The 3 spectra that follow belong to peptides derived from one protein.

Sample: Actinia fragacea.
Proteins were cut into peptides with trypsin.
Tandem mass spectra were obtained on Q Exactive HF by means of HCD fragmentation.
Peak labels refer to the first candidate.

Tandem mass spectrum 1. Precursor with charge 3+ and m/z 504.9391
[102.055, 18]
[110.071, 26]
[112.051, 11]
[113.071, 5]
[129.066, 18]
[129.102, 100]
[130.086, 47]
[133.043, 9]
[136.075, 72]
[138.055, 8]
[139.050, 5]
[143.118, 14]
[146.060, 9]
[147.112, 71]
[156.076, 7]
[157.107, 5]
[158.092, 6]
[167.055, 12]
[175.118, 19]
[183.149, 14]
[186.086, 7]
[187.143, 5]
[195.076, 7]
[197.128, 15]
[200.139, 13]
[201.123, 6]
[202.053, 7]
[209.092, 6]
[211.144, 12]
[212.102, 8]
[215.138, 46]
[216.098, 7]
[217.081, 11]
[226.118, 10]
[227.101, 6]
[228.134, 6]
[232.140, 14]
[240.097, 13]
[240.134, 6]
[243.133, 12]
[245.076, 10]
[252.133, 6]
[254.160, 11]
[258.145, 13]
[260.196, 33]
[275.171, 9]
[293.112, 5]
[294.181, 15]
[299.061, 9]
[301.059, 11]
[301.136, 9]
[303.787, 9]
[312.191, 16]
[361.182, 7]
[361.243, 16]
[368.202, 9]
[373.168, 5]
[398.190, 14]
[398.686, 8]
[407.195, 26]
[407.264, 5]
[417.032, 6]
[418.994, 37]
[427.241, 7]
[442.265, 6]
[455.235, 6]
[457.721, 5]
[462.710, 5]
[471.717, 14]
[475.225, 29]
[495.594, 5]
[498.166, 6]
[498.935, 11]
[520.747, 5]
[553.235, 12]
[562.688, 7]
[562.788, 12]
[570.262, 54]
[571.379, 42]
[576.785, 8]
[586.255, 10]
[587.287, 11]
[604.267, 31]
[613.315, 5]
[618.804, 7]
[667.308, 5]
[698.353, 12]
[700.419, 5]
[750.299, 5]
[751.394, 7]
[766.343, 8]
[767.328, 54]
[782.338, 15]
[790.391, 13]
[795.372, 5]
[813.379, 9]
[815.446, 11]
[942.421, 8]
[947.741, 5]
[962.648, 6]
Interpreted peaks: y1 +K = 147.112, y2 +L = 260.196, y3 +T = 361.243, y5 +PL = 571.379, y6 +E = 700.419, y7 +D = 815.446, b2 +RP = 254.160, b3 +N = 368.202, b4 +S = 455.235, b5 +D = 570.262, b6 +K = 698.353, b7 +D = 813.379, b7 2+ = 407.195, b8 +E = 942.421, b8 2+ = 471.717, b10 2+ +PL = 576.785, y1-H2O = 129.102, y1-NH3 = 130.086, b5-NH3 = 553.235, b7-H2O = 795.372, b7-H2O 2+ = 398.190, b7-NH3 2+ = 398.686, b8-H2O 2+ = 462.710, a4 = 427.241, p-H2O 3+ = 498.935, int PLT-H2O = 294.181, int PLT = 312.191, int KDE = 373.168, Imm-E = 102.055
Suggested sequence: RPNSDKDEPLTLK
ID confidence: 99%

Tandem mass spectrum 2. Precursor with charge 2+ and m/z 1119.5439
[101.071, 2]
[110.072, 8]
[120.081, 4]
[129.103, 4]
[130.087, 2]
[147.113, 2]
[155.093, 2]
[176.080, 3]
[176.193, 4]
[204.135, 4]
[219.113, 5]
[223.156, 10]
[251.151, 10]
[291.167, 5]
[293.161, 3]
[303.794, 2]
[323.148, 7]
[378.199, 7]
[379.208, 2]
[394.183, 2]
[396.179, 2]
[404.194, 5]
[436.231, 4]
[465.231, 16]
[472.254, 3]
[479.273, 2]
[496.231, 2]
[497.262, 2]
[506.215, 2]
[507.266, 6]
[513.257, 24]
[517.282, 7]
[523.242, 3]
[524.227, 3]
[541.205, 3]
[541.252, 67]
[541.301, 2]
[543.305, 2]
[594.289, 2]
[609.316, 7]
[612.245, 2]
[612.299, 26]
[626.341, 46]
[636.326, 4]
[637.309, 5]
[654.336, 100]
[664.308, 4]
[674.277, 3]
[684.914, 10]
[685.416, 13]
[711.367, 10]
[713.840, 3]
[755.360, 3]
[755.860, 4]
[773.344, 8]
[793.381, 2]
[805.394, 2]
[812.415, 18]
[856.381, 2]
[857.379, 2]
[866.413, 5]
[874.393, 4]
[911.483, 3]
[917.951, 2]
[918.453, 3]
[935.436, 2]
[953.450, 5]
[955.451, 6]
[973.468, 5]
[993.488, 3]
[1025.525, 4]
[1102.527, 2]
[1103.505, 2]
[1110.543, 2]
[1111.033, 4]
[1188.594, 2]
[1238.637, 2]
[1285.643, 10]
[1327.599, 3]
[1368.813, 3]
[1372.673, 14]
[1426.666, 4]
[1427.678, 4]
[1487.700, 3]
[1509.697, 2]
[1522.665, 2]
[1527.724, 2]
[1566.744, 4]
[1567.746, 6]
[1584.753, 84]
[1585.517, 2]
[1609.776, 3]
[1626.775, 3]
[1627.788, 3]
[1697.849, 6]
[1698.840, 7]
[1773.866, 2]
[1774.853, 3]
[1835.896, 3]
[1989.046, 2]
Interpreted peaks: y1 +K = 147.113, y2 +G = 204.135, y3 +S = 291.167, y4 +S = 378.199, y5 +S = 465.231, y6 +F = 612.299, y7 +V = 711.367, y8 +T = 812.415, y9 +V = 911.483, y10 +N = 1025.525, y11 +Y = 1188.594, y12 +P = 1285.643, y13 +S = 1372.673, y14 +D = 1487.700, y15 +P = 1584.753, y16 +I = 1697.849, y17 2+ +H = 917.951, b2 +FA = 219.113, b4 +GQ = 404.194, b5 +H = 541.252, b6 +I = 654.336, b8 +PD = 866.413, b9 +S = 953.450, b12 +PYN = 1327.599, b12 2+ = 664.308, b13 +V = 1426.666, b13 2+ = 713.840, b14 +T = 1527.724, b16 +VF = 1773.866, y1-H2O = 129.103, y1-NH3 = 130.087, y6-H2O = 594.289, y15-H2O = 1566.744, y18-NH3 2+ = 973.468, b5-H2O = 523.242, b5-NH3 = 524.227, b6-H2O = 636.326, b6-NH3 = 637.309, b9-H2O = 935.436, b14-H2O 2+ = 755.360, b14-NH3 2+ = 755.860, b15-NH3 = 1609.776, b15-NH3 2+ = 805.394, a5 = 513.257, a6 = 626.341, p-H2O 2+ = 1110.543, p-NH3 2+ = 1111.033, int HI-CO = 223.156, int HI = 251.151, int GQH = 323.148, int QHI = 379.208, int AGQH = 394.183, int GQHI = 436.231, int PDSPYN = 674.277, Imm-Q = 101.071, Imm-H = 110.072, Imm-F = 120.081, y17 2+ 13C = 918.453, b13 13C = 1427.678, y15-H2O 13C = 1567.746, y16 13C = 1698.840
Suggested sequence: FAGQHIPDSPYNVTVFSSSGK
ID confidence: 99%

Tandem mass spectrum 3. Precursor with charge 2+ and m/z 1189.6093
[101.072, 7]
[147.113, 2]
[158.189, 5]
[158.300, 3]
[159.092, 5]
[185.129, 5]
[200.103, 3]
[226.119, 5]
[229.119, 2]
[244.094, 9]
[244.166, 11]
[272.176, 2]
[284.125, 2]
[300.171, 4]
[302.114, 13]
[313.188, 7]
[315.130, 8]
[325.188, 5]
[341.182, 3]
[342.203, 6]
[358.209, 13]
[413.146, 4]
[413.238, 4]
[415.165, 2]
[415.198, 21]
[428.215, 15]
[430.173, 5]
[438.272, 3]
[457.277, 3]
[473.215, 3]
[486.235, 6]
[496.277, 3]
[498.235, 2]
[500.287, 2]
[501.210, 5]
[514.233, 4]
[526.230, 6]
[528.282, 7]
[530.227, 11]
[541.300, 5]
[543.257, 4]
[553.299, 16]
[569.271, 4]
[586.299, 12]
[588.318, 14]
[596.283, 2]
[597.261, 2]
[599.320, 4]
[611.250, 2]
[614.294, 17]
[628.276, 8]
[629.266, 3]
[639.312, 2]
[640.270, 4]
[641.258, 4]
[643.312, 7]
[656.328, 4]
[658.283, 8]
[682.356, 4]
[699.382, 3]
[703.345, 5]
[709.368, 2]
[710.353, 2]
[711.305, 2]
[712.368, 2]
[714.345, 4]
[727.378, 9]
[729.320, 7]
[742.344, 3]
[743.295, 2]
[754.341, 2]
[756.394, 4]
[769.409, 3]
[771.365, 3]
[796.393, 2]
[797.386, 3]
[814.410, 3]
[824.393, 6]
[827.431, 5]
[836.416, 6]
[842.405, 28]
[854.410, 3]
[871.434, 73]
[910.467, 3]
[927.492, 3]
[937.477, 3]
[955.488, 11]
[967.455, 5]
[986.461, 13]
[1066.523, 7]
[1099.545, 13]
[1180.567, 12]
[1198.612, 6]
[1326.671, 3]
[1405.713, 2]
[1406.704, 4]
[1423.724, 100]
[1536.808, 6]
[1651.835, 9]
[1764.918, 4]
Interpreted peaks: y1 +K = 147.113, y2 +P = 244.166, y3 +N = 358.209, y4 +V = 457.277, y5 +M = 588.318, y6 +D = 703.345, y8 +PA = 871.434, y9 +D = 986.461, y10 +L = 1099.545, y11 +V = 1198.612, y12 +Q = 1326.671, y13 +P = 1423.724, y13 2+ = 712.368, y14 +I = 1536.808, y15 +D = 1651.835, y16 +L = 1764.918, b2 +LA = 185.129, b3 +Q = 313.188, b4 +D = 428.215, b5 +W = 614.294, b6 +L = 727.378, b7 +D = 842.405, b8 +I = 955.488, y3-NH3 = 341.182, y8-NH3 = 854.410, y13-H2O = 1405.713, y13-NH3 = 1406.704, b5-H2O = 596.283, b5-NH3 = 597.261, b6-H2O = 709.368, b6-NH3 = 710.353, b7-H2O = 824.393, b8-H2O = 937.477, a5 = 586.299, a6 = 699.382, a7 = 814.410, a8 = 927.492, int AQ = 200.103, int PQ = 226.119, int LD = 229.119, int QD = 244.094, int WL-CO = 272.176, int DPA = 284.125, int WL = 300.171, int DW = 302.114, int AQD = 315.130, int PQV = 325.188, int LDI = 342.203, int PADM = 415.165, int DWL = 415.198, int QDW = 430.173, int IPQV = 438.272, int AQDW = 501.210, int PADMV = 514.233, int WLDI = 528.282, int DWLD = 530.227, int QDWL = 543.257, int PQVLD = 553.299, int PADMVN = 628.276, Imm-Q = 101.072, Imm-W = 159.092
Suggested sequence: LAQDWLDIPQVLDPADMVNPK
ID confidence: 99%

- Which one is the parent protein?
  Filamin-A-like (LOC116305872, A0A6P8IWE9, Actinia tenebrosa).